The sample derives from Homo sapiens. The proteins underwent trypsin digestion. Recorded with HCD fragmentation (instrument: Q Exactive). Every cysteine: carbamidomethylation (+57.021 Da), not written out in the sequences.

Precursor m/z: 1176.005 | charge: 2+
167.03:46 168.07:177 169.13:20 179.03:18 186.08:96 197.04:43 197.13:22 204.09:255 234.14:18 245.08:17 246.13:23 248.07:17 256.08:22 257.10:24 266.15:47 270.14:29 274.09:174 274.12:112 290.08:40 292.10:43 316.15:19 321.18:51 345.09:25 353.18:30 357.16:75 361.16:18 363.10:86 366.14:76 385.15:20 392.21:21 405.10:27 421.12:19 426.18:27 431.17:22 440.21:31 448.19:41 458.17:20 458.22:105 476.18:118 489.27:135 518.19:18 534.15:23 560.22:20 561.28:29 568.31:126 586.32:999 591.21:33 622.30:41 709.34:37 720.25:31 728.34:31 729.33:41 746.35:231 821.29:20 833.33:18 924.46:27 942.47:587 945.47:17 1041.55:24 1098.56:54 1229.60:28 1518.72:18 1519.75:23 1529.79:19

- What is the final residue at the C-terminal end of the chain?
  Lysine, K.

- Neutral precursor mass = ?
  Evaluating 2 × (m/z − 1.00728) gives 2349.995 Da.

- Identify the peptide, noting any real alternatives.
  LCSDIDECEMGVPVCPPASSK - 0.99

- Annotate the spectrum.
  y2 at 234.14 | y3 at 321.18 | y4 at 392.21 | y5 at 489.27 | y6 at 586.32 | y7 at 746.35 | y9 at 942.47 | y11 at 1098.56 | y12 at 1229.60 | b2 at 274.12 | b3 at 361.16 | b4 at 476.18 | b7 at 833.33 | y6-H2O at 568.31 | y7-H2O at 728.34 | y7-NH3 at 729.33 | y9-H2O at 924.46 | b4-H2O at 458.17 | a2 at 246.13 | a4 at 448.19 | VP-CO internal at 169.13 | VP internal at 197.13 | DE internal at 245.08 | CS internal at 248.07 | PPA internal at 266.15 | EC internal at 290.08 | SDI internal at 316.15 | CSD-H2O internal at 345.09 | PPAS internal at 353.18 | PVC internal at 357.16 | CSD internal at 363.10 | DEC internal at 405.10 | CEM internal at 421.12 | CPPA internal at 426.18 | PPASS internal at 440.21 | IDEC internal at 518.19 | DECE internal at 534.15 | PVCPPA internal at 622.30